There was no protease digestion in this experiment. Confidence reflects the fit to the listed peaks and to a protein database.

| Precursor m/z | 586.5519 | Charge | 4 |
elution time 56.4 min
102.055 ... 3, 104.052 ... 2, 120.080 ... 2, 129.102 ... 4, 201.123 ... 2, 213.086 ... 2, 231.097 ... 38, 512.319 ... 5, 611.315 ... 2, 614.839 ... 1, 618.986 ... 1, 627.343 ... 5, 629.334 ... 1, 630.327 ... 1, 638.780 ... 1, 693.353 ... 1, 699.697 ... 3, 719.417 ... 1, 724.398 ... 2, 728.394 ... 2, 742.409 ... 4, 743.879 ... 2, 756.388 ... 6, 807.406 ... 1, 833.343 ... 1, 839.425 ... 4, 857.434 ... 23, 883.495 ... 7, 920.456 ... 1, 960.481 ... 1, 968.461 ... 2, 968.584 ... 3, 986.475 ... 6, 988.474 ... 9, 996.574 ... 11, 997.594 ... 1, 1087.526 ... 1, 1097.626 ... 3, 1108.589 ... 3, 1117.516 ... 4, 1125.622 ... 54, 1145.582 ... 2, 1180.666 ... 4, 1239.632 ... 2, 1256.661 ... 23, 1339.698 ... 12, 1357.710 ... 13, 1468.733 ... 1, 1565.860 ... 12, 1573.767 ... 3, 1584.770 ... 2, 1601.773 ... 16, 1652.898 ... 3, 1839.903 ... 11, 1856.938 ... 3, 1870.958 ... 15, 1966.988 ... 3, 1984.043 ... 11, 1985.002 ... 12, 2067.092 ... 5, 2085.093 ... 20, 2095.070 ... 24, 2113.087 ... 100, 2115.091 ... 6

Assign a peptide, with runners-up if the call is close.
KQLRVEELEMTEDIRLEPD
Confidence: 0.99

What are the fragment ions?
102.055 imm. E
104.052 imm. M
120.080 b2-H2O²⁺
213.086 y2-H2O
231.097 y2
512.319 int(IRLE)
611.315 y5-H2O
724.398 y6-H2O
742.409 y6
743.879 b12²⁺
839.425 y7-H2O
857.434 y7
883.495 b7
968.461 y8-H2O
968.584 a8
986.475 y8
996.574 b8
1087.526 y9
1097.626 a9
1108.589 b9-NH3
1125.622 b9
1239.632 b10-NH3
1256.661 b10
1339.698 b11-H2O
1357.710 b11
1468.733 b12-H2O
1601.773 b13
1870.958 b15
1984.043 b16
2085.093 a17
2095.070 b17-H2O
2113.087 b17